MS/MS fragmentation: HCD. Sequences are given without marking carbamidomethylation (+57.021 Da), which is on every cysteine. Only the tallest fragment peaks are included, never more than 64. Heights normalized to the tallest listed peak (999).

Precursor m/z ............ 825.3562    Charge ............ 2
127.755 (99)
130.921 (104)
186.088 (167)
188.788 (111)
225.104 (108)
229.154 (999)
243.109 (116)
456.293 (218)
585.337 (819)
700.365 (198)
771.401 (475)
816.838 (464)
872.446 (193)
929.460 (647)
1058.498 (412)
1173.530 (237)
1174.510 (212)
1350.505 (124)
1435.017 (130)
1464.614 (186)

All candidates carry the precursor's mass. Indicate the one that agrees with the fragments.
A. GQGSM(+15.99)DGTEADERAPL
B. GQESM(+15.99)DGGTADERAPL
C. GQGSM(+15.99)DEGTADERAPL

C

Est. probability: 99%
Fragment annotation: 186.088 = b2, 229.154 = y2, 243.109 = b3, 456.293 = y4, 585.337 = y5, 700.365 = y6, 771.401 = y7, 816.838 = prec-NH3^2+, 872.446 = y8, 929.460 = y9, 1058.498 = y10, 1173.530 = y11, 1350.505 = b13, 1464.614 = y14